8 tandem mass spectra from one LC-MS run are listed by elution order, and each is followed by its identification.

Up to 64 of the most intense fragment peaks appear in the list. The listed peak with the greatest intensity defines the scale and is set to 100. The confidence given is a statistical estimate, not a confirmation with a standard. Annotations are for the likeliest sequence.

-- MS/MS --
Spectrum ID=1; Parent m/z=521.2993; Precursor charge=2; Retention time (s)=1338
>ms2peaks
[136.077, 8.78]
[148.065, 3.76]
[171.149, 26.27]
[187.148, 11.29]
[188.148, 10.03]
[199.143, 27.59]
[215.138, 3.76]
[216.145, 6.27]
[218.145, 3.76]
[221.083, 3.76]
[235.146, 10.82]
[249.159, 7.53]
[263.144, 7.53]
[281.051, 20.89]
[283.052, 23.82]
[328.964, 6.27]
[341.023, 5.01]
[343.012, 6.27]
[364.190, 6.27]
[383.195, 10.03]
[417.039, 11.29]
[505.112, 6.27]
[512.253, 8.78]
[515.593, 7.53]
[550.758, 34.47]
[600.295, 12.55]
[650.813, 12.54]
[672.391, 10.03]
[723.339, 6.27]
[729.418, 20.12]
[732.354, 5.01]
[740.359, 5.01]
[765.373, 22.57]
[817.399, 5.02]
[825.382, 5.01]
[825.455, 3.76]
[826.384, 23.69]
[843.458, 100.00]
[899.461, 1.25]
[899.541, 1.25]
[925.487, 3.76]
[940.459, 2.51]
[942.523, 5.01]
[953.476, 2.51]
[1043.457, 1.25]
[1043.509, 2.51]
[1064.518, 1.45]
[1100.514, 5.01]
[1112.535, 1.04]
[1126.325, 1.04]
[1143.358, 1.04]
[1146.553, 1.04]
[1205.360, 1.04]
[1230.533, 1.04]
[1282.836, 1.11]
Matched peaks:
a2	171.149
b2	199.143
int. GPEV	383.195
y6	672.391
y7	729.418
y8-18	825.455
y8	843.458
y9-17	925.487
y9	942.523
Candidates, best first:
* VVNGPEVLSK, probability 0.90
Monoisotopic mass: 1040.5866 Da
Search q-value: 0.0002
Precursor neutral mass: 1040.584 Da

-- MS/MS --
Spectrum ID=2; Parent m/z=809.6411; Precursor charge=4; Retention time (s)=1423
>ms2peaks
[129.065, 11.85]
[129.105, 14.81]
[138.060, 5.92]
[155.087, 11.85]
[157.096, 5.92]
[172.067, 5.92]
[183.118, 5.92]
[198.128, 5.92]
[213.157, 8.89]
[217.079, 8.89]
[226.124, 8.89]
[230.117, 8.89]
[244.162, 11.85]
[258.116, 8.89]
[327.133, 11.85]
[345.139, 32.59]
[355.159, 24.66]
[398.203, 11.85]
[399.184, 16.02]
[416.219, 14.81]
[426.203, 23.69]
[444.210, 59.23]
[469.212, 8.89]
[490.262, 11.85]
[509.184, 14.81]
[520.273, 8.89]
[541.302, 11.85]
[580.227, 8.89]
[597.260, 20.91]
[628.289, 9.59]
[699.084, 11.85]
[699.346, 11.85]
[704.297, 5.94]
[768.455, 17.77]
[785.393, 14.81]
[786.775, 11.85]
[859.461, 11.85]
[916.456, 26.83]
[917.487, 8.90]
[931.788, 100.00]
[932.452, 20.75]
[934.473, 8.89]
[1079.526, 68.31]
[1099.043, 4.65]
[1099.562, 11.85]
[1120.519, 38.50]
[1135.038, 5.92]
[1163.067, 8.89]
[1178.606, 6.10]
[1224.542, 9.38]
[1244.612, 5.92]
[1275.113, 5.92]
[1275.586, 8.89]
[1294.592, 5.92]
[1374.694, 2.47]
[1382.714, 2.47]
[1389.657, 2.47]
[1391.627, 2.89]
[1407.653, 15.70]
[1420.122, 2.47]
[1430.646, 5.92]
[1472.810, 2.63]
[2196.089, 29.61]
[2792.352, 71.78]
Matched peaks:
b2	129.065
b3	230.117
y2	244.162
b4-18	327.133
b4	345.139
int. PGAE	355.159
b5-18	426.203
b5	444.210
y5	541.302
y7	768.455
b20^2	932.452
y11	1244.612
y24-18^2	1275.113
b26-17^2	1275.586
y20	2196.089
b28	2792.352
Candidates, best first:
* GATDVPGAENGAPESGEKPVQMETDVKPEAPK, probability 0.90
Monoisotopic mass: 3234.5351 Da
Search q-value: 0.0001
Precursor neutral mass: 3234.535 Da

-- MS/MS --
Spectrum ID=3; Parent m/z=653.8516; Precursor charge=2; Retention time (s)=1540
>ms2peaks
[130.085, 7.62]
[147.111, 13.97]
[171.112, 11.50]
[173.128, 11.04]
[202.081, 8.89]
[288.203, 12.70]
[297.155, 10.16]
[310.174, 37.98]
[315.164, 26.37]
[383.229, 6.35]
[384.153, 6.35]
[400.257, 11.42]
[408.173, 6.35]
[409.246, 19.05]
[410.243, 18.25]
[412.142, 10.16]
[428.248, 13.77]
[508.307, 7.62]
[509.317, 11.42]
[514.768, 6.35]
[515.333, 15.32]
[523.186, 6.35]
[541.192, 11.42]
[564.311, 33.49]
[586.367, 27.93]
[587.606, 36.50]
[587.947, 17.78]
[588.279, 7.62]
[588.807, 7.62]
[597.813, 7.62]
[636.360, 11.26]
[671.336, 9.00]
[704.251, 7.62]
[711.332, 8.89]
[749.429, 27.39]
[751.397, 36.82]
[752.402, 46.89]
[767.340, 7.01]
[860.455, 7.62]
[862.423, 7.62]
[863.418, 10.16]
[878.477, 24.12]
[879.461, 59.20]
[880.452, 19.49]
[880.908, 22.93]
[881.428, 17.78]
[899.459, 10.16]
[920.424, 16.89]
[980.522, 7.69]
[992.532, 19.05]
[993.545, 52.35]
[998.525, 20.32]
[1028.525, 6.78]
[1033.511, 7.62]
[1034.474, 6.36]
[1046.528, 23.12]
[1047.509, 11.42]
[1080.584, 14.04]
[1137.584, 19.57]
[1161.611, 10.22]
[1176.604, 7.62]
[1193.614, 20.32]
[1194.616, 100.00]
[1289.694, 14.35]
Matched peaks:
y1-17	130.085
y1	147.111
b2	171.112
int. GGS	202.081
b4-18	297.155
y2	310.174
b4	315.164
a5	400.257
y3	409.246
b5-18	410.243
b5	428.248
y4	508.307
y11-17^2	588.807
y5	636.360
b7	671.336
y6	751.397
y7-17	862.423
y7	879.461
b9-18	880.452
b9-17	881.428
b10-17	980.522
y8	992.532
y11-17	1176.604
y11	1193.614
Candidates, best first:
* IGGSLQDQVVYK, probability 0.99
Monoisotopic mass: 1305.6929 Da
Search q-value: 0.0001
Source protein: Heparanase-like protein (CEY00_Acc31481, A0A2R6PBL8)
Precursor neutral mass: 1305.689 Da

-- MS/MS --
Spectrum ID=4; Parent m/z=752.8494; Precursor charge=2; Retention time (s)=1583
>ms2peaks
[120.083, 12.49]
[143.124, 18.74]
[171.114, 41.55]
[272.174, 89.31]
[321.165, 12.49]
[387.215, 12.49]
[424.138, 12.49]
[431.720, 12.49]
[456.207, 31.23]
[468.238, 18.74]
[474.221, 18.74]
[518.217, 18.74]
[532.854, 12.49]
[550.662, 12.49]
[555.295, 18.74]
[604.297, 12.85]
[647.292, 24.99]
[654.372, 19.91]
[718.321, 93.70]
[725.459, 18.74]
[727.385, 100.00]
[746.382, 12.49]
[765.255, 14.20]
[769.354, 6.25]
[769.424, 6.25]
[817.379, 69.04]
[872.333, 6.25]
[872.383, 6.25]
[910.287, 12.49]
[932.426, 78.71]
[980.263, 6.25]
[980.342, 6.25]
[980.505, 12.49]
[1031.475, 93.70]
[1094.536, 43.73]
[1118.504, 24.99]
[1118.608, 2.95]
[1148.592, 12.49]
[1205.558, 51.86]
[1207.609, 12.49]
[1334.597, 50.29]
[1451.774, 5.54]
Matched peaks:
b2	171.114
b5-18	456.207
b5	474.221
y5-18	555.295
b10	1031.475
y10	1118.504
y12	1334.597
Candidates, best first:
* LGSESQSNEVDPSR, probability 0.90
Monoisotopic mass: 1503.6801 Da
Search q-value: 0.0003
Source protein: Serine/threonine-protein kinase (CEY00_Acc29783, A0A2R6PE40)
Precursor neutral mass: 1503.684 Da

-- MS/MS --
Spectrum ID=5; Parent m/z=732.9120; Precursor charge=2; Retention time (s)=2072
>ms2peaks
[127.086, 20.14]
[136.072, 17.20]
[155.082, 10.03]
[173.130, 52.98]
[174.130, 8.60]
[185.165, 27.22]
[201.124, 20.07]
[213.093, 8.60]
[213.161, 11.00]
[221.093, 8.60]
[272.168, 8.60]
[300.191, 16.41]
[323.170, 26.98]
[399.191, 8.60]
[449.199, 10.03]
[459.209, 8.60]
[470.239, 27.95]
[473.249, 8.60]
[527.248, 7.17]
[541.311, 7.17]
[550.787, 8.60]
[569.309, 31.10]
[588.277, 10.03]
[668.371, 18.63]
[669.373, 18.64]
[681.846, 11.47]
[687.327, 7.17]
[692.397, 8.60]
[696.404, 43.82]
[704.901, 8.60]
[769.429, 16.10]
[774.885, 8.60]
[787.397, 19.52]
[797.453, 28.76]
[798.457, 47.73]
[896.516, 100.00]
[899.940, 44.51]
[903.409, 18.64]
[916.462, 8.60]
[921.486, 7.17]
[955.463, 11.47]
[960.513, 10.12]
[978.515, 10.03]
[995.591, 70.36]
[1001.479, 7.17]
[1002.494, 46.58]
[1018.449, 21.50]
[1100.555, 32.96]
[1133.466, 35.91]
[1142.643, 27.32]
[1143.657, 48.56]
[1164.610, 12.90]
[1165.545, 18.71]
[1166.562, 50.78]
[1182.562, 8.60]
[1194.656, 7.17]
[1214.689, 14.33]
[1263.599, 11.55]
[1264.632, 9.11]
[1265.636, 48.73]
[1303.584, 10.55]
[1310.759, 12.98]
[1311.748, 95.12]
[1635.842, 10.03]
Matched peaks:
a2	127.086
b2	155.082
y2	272.168
int. VVT	300.191
b4	323.170
b5	470.239
a6	541.311
b6	569.309
b7	668.371
y6	696.404
b8	769.429
y7	797.453
y8	896.516
y9	995.591
y10	1142.643
y12	1310.759
Candidates, best first:
* GPPAFVVTPEVVPR, probability 0.99
Monoisotopic mass: 1463.8136 Da
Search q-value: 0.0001
Source protein: Eukaryotic translation initiation factor 3 subunit C (CEY00_Acc10146, A0A2R6R538)
Precursor neutral mass: 1463.809 Da

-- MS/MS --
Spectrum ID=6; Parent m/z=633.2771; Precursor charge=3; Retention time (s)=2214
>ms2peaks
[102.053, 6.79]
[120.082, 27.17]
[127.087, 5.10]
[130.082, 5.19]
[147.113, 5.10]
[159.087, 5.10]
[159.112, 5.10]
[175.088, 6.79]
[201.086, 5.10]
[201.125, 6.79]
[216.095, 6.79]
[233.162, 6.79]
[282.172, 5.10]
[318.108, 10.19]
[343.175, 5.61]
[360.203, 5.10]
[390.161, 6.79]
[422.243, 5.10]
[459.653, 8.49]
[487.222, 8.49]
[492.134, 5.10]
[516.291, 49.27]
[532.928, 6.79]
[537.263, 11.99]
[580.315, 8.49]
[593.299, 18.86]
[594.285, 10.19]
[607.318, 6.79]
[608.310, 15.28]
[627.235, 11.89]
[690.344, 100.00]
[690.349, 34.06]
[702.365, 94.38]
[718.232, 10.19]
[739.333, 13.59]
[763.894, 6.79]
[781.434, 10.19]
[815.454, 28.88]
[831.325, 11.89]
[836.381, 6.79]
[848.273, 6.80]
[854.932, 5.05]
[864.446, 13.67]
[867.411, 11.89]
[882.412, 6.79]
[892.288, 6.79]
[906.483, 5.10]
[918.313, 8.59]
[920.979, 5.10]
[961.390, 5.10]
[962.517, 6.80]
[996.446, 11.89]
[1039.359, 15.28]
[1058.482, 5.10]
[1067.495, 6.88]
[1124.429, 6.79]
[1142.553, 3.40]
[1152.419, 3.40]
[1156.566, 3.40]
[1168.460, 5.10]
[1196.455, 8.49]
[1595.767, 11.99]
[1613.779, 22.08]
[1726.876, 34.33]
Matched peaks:
immonium F	120.082
y1	147.113
a2	216.095
y3	422.243
y4	537.263
y5	608.310
b6	718.232
y6	739.333
b7	831.325
y7	867.411
y8	996.446
y9	1067.495
Candidates, best first:
* NENAEC(cam)LAEQMADQFK, probability 0.90
Monoisotopic mass: 1896.7982 Da
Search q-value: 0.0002
Source protein: GPI-anchored protein (CEY00_Acc04276, A0A2R6RV19)
Precursor neutral mass: 1896.809 Da

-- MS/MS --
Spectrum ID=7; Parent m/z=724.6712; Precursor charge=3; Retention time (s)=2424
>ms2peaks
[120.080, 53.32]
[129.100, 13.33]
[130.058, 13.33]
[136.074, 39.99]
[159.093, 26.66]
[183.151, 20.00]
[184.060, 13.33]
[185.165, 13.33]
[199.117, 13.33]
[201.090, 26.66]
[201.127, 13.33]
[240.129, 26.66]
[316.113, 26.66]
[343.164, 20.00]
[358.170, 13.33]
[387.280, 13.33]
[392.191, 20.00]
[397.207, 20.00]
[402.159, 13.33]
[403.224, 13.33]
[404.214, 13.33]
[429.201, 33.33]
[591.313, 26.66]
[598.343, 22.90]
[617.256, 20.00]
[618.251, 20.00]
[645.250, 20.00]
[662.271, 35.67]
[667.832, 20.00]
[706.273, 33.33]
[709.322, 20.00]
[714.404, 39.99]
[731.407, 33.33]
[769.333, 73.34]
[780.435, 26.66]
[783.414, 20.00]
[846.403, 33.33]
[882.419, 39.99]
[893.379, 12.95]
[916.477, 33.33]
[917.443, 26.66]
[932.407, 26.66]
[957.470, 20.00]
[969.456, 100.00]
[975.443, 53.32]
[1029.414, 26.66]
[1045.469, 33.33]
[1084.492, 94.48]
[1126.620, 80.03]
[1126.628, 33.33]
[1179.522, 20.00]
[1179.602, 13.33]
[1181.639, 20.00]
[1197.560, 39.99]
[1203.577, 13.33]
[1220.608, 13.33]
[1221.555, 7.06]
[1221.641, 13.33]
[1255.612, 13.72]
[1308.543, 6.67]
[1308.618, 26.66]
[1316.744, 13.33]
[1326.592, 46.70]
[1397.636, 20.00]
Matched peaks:
immonium F	120.080
y1-18	129.100
immonium Y	136.074
int. DEA	316.113
y3	397.207
b6-17	645.250
b6	662.271
y6	769.333
b8	846.403
y7	882.419
y8	969.456
b9	975.443
y9	1084.492
y10	1197.560
y11-18	1308.618
y11	1326.592
y12	1397.636
Candidates, best first:
* QAFDEAIAELDSLNEESYK, probability 0.99
Monoisotopic mass: 2170.9906 Da
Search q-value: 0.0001
Precursor neutral mass: 2170.992 Da

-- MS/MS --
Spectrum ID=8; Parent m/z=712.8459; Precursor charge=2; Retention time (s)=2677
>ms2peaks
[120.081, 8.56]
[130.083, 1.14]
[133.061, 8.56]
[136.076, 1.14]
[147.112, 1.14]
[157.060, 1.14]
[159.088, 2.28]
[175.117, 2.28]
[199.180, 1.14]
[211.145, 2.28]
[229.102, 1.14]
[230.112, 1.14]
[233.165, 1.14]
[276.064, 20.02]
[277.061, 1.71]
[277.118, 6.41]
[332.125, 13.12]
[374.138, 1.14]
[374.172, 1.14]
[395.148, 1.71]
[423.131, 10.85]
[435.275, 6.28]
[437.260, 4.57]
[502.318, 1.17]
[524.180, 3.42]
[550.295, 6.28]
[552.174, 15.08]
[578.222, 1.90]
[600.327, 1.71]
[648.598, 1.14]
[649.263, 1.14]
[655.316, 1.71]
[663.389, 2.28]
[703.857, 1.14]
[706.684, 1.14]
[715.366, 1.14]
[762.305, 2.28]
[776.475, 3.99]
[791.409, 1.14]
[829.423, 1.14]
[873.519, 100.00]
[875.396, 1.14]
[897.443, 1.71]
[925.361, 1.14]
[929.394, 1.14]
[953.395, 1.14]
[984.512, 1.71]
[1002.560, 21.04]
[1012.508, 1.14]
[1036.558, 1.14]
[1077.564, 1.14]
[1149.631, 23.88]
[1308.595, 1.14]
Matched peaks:
immonium F	120.081
y1	175.117
int. PL	211.145
b2	276.064
int. FE	277.118
int. FEP	374.172
b3	423.131
y3	435.275
y7^2	437.260
a4	524.180
y4	550.295
b4	552.174
y5	663.389
b6	762.305
y6	776.475
y7	873.519
b7	875.396
y8	1002.560
y9	1149.631
Candidates, best first:
* DC(cam)FEPLLDFLR, probability 0.99
Monoisotopic mass: 1423.6806 Da
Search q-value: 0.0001
Precursor neutral mass: 1423.677 Da

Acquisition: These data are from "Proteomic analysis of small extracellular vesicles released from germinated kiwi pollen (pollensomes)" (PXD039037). The sample was taken from Actinidia chinensis. Protease for the digest: trypsin. Tandem mass spectra were obtained on TripleTOF 6600.